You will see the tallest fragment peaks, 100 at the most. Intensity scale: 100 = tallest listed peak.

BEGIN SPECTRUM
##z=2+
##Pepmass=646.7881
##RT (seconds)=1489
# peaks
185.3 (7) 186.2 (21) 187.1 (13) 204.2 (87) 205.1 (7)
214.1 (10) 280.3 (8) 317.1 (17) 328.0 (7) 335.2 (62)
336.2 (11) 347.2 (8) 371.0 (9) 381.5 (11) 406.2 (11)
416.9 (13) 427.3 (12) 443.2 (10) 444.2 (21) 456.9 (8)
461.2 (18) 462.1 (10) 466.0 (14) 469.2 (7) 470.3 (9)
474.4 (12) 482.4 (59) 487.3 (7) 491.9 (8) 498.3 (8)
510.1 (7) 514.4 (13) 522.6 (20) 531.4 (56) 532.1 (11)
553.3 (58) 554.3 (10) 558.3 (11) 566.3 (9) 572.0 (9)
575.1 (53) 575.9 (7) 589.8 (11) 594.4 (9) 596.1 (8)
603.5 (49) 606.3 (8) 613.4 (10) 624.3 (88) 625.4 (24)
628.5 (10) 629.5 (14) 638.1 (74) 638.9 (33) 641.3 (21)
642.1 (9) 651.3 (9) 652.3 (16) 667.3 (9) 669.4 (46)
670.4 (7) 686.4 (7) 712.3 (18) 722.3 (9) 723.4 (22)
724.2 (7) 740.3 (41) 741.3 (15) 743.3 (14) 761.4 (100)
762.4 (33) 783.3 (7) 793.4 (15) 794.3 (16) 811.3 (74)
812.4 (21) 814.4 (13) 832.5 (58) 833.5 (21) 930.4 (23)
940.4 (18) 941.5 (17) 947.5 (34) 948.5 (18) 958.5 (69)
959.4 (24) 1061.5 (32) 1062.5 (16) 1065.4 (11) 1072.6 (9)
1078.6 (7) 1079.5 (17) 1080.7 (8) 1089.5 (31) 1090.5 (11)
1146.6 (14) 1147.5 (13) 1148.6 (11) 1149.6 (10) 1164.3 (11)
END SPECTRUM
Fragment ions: 335.2 y3 +MGK | 482.4 y4 +F | 553.3 y5 +A | 624.3 y6 +A | 761.4 y7 +H | 381.5 y7++ | 832.5 y8 +A | 416.9 y8++ | 947.5 y9 +D | 474.4 y9++ | 1061.5 y10 +N | 531.4 y10++ | 1148.6 y11 +S | 575.1 y11++ | 603.5 y12++ +G | 461.2 b5 | 669.4 b7 +AH | 740.3 b8 +A | 811.3 b9 +A | 958.5 b10 +F | 1089.5 b11 +M | 1146.6 b12 +G | 186.2 y2-H2O | 214.1 b3-H2O | 328.0 b4-H2O | 443.2 b5-H2O | 444.2 b5-NH3 | 651.3 b7-H2O | 652.3 b7-NH3 | 722.3 b8-H2O | 793.4 b9-H2O | 794.3 b9-NH3 | 940.4 b10-H2O | 641.3 a7 | 783.3 a9 | 204.2 y2 or a3 | 930.4 y9-NH3 or a10 | 638.1 precursor-H2O++ | 554.3 y5 M+1 | 625.4 y6 M+1 | 670.4 b7 M+1 | 741.3 b8 M+1 | 762.4 y7 M+1 | 812.4 b9 M+1 | 833.5 y8 M+1 | 948.5 y9 M+1 | 959.4 b10 M+1 | 1062.5 y10 M+1 | 1090.5 b11 M+1 | 1149.6 y11 M+1
Proposed peptides:
- SGSNDAHAAFMGK (prob. 0.99)
Modifications: none
Molecular formula: C53H81N17O19S
Theoretical neutral mass: 1291.5615 Da
Intensity explained: 74%

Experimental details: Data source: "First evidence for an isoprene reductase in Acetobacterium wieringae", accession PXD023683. Pooled cell aggregates bead-beaten, 30 kDa filter washed, FASP with DTT/iodoacetamide and trypsin; nanoLC C18 30 min gradient, Orbitrap Fusion Lumos positive ESI data-dependent acquisition, label-free. The sample: organism: enrichment culture (Acetobacterium wieringae and Comamonas sp.); material: cells; medium: H2/bicarbonate minimal medium; treatment: no isoprene; time: 10 days. Protease used: trypsin. Data were collected with HCD fragmentation on Orbitrap Fusion Lumos. Expect fragment mass errors of up to 0.5 m/z.